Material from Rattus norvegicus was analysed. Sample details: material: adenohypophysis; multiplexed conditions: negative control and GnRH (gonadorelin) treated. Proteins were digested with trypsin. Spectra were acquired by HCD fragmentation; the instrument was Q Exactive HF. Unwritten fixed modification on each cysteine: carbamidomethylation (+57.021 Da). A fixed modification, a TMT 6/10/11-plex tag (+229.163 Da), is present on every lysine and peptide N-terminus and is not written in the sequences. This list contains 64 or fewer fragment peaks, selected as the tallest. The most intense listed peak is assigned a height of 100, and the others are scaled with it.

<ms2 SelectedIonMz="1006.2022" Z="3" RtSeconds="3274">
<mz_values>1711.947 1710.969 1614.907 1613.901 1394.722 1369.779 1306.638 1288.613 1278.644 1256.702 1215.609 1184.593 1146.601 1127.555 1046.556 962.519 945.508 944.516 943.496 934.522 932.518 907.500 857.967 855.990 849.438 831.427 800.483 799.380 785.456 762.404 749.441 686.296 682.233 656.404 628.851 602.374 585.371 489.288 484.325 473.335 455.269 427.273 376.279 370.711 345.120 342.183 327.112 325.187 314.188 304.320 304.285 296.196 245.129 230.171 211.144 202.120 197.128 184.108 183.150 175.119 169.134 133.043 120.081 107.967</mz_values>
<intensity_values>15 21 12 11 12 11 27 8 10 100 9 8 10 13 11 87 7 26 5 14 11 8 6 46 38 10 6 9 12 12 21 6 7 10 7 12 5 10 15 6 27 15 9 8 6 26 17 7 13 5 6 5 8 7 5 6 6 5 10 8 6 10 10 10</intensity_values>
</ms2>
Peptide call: SATLCSLPSCPPFIPLNFEATPIVR (very strong)
Chemical formula: C134[13C]4H219N32[15N]O38S2
Calculated monoisotopic mass: 3015.5765 Da
Error: +2.7 ppm
Explained intensity: 73%
Bonds covered: 17 of 24
Organism: Rattus norvegicus
Observed mass: 3015.585 Da
Residues whose order the peaks leave open: S1-T3, P8-S9, P12-F13, P15-L16, P22-V24
Peaks accounted for:
120.081	imm(F)
133.043	imm(C(cam))
175.119	y1+
183.150	internal-LP-CO
211.144	internal-LP
230.171	intact tag
245.129	internal-PF
325.187	internal-PLN
342.183	internal-PPF
455.269	internal-PPFI
484.325	y4+
489.288	b3+
585.371	y5+
602.374	b4+
628.851	y11++
656.404	y6+
686.296	internal-PSCPPF
762.404	b5+
785.456	y7+
831.427	b6-H2O+
849.438	b6+
855.990	y15++
932.518	y8+
934.522	a7+
944.516	b7-H2O+
962.519	b7+
1046.556	y9+
1146.601	b9+
1256.702	y11+
1278.644	a10+
1288.613	b10-H2O+
1306.638	b10+
1369.779	y12+
1613.901	y14+
1614.907	y14+ isotope
1710.969	y15+